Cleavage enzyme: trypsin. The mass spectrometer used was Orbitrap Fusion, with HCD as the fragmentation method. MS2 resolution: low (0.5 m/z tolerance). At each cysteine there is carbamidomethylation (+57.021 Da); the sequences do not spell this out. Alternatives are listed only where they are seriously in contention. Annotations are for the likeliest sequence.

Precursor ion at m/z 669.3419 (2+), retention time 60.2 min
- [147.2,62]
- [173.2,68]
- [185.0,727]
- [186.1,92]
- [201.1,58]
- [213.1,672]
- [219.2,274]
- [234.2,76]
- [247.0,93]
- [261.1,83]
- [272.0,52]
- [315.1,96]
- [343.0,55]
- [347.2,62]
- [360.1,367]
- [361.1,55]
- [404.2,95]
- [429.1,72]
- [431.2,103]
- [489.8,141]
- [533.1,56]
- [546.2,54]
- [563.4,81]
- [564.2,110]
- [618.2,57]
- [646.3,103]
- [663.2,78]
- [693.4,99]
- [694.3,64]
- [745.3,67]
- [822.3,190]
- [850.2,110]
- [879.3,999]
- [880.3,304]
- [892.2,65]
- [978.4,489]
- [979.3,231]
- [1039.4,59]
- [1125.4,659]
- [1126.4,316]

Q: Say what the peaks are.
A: 147.2: y1 +K, 234.2: y2 +S, 347.2: y3 +I, 404.2: y4 +G, 564.2: y5 +C, 693.4: y6 +E, 822.3: y7 +E, 879.3: y8 +G, 978.4: y9 +V, 489.8: y9 2+, 1125.4: y10 +F, 563.4: y10 2+, 213.1: b2 +VI, 360.1: b3 +F, 546.2: y5-H2O, 185.0: a2, 431.2: a4 or y8-H2O 2+, 361.1: b3 M+1, 880.3: y8 M+1, 979.3: y9 M+1, 1126.4: y10 M+1

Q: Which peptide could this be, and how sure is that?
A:
  VIFVGEECGISK	high

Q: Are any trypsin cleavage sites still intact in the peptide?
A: The peptide contains none.

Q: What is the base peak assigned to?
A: You are looking at y8 at m/z 879.3, which corresponds to the last 8 residues (GEECGISK), charge 1+.